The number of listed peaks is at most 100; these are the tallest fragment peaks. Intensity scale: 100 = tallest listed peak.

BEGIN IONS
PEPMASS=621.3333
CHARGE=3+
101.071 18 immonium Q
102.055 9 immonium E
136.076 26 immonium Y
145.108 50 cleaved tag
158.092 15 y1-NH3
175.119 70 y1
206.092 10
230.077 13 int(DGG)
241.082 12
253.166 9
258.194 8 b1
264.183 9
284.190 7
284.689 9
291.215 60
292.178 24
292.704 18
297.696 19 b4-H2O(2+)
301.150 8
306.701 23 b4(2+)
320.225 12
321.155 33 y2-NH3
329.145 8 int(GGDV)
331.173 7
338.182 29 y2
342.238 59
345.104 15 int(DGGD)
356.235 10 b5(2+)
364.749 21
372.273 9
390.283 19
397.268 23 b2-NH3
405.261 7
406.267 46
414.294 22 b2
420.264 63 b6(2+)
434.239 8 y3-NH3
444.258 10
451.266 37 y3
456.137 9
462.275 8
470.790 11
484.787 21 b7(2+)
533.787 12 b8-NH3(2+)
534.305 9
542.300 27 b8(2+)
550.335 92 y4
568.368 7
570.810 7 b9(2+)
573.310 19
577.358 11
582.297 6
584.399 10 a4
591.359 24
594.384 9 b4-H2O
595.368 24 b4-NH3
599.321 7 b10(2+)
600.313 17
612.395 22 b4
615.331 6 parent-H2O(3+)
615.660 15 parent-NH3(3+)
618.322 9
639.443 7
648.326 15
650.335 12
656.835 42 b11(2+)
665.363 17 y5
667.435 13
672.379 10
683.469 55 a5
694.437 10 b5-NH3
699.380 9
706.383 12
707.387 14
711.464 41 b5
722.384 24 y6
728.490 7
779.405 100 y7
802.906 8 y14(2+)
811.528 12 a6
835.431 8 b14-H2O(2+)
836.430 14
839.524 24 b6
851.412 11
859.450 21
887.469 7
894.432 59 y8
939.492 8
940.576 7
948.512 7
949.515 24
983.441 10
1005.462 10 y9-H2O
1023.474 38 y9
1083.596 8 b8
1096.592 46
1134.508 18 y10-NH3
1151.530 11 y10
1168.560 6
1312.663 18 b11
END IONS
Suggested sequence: [iTRAQ4plex]-IRPTVQEDGGDVIYR
Chance of being right: 99%
Competing matches: none found
Formula: C78[13C]3H132N23[15N]O26; Calculated monoisotopic mass: 1860.9816 Da; Error: -1.9 ppm; Intensity explained: 63%; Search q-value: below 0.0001; Protein: NFU1 iron-sulfur cluster scaffold homolog, mitochondrial (Nfu1, Q9QZ23); Protein positions: 181-195; Protein's organism: Mus musculus; Precursor neutral mass: 1860.978 Da; Residues the ladder does not order: P3-T4

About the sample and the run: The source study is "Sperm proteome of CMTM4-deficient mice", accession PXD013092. The sample comes from Mus musculus. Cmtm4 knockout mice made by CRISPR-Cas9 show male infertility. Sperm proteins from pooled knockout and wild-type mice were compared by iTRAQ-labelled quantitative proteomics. Sample conditions: material: sperm; itraq mix: Cmtm4 knockout and wild type. The sample was digested using trypsin. Acquired on Q Exactive.